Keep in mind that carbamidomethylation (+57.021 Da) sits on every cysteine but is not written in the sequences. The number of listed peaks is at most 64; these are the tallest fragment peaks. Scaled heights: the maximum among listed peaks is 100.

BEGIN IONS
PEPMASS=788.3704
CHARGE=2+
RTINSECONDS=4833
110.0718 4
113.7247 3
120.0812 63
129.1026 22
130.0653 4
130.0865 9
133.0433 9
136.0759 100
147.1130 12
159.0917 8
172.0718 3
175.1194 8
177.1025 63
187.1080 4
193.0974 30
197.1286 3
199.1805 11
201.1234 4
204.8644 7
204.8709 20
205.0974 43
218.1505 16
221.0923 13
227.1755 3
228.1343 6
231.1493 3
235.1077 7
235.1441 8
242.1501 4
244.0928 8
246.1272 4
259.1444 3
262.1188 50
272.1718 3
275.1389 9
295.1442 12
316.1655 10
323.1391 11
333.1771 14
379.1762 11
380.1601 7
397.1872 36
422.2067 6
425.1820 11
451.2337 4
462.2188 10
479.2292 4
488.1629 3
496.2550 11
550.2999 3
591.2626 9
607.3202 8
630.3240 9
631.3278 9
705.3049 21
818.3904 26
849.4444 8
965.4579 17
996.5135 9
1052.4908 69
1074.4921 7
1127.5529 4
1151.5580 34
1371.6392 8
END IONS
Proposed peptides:
1. GFGYVSFLNEEDAK | 99%
Modified residues: none
Precursor error: +0.6 ppm
Cleavages seen: 12 of 13
Neutral mass: 1574.726 Da
Order taken from the database: G1-F2
Assignments: y1 147.1130 | y2 218.1505 | y3 333.1771 | y4 462.2188 | y5 591.2626 | y6 705.3049 | y7 818.3904 | y8 965.4579 | y9 1052.4908 | y10 1151.5580 | y12 1371.6392 | b2 205.0974 | b3 262.1188 | b4 425.1820 | y1-H2O 129.1026 | y1-NH3 130.0865 | y2-NH3 201.1234 | a2 177.1025 | a4 397.1872 | internal VS 187.1080 | internal GY-CO 193.0974 | internal GY 221.0923 | internal LN 228.1343 | internal SF 235.1077 | internal NE 244.0928 | internal NEED 488.1629 | imm(F) 120.0812 | imm(Y) 136.0759

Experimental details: Proteins were proteolysed with trypsin. MS used: Q Exactive.